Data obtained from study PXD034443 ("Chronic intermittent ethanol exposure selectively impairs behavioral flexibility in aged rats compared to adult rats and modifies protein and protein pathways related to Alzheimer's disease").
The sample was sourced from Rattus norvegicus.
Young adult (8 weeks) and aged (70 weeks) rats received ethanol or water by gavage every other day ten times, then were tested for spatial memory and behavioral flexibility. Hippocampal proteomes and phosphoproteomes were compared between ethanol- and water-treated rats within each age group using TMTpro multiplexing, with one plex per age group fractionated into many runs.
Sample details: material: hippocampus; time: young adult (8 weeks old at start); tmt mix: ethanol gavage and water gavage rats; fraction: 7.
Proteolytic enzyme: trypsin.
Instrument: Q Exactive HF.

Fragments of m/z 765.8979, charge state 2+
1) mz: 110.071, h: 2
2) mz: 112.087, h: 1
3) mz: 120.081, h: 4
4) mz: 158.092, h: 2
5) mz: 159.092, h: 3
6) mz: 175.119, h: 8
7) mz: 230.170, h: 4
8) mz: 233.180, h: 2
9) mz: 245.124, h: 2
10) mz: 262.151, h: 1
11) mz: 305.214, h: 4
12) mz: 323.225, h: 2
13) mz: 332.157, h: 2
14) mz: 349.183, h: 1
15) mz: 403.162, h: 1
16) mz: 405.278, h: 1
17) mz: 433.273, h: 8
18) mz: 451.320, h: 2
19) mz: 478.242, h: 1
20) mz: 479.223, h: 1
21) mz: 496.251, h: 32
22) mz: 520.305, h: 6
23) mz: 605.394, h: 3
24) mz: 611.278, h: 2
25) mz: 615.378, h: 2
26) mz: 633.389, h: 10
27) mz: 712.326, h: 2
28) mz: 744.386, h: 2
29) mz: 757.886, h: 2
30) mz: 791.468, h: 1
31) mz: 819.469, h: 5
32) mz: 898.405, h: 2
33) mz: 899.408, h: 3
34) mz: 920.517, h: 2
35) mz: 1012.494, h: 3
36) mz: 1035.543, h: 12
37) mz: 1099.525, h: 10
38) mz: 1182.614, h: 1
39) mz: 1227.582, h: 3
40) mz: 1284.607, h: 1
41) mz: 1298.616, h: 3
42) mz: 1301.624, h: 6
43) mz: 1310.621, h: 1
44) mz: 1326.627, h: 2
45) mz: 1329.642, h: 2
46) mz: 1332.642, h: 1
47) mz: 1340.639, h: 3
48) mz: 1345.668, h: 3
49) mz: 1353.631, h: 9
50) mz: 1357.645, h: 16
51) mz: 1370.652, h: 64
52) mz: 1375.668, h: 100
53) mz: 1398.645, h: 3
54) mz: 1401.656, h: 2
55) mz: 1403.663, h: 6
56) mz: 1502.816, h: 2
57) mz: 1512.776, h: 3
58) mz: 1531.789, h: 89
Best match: (+304.21)-QSIWTDFSSR (99%)
Chemical formula: C62[13C]7H104N16[15N]2O21
Calculated monoisotopic mass: 1529.7799 Da
Precursor error: +0.9 ppm
Share of listed intensity explained: 26%
Bond coverage: 9 of 9
Neutral mass: 1529.781 Da
Ions assigned:
112.09 → imm(R-NH3)
120.08 → imm(F)
158.09 → y1-NH3
159.09 → imm(W)
175.12 → y1
245.12 → y2-NH3
262.15 → y2
305.21 → whole tag
332.16 → y3-NH3
349.18 → y3
403.16 → int WTD
405.28 → a1
433.27 → b1
478.24 → y4-H2O
479.22 → y4-NH3
496.25 → y4
520.31 → b2
605.39 → a3
611.28 → y5
615.38 → b3-H2O
633.39 → b3
712.33 → y6
791.47 → a4
819.47 → b4
898.41 → y7
920.52 → b5
1035.54 → b6
1182.61 → b7